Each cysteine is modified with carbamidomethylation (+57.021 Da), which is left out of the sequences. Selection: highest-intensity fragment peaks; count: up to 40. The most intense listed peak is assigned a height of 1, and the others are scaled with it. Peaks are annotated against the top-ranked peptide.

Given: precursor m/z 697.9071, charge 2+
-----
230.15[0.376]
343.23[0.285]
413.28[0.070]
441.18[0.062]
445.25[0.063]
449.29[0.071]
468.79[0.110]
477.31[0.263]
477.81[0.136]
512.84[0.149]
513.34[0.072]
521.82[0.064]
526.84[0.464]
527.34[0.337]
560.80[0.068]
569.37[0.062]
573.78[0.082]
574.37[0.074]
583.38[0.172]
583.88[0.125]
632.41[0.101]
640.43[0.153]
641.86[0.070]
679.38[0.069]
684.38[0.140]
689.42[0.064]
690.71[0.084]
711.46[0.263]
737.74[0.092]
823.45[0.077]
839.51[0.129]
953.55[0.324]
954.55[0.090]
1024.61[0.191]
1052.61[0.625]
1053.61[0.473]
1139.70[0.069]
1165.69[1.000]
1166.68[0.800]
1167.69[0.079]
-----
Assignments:
- 230.15: y2
- 343.23: y3
- 477.31: b10++
- 526.84: b11++
- 527.34: b5
- 583.38: b12++
- 640.43: b6
- 641.86: y13++
- 684.38: y7
- 711.46: b7
- 839.51: b8
- 953.55: b10
- 954.55: b10 isotope
- 1024.61: a11
- 1052.61: b11
- 1053.61: b11 isotope
- 1165.69: b12
- 1166.68: b12 isotope
Possible peptides:
* LGRVTIAQGGVLPN	near certain, 99%
Calculated mass: 1393.8041 Da | Precursor error: -3.2 ppm | Explained intensity: 77% | Backbone bonds with an ion: 8 of 13 | Precursor neutral mass: 1393.800 Da | Termini: one end was not made by the enzyme | Order taken from the database: G2-T5, P13-N14

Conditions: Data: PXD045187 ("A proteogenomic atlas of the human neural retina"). Sample origin: Homo sapiens. Proteolysis: chymotrypsin. Source instrument: timsTOF Pro 2. Fragments were measured at unit resolution, so match them within 0.5 m/z.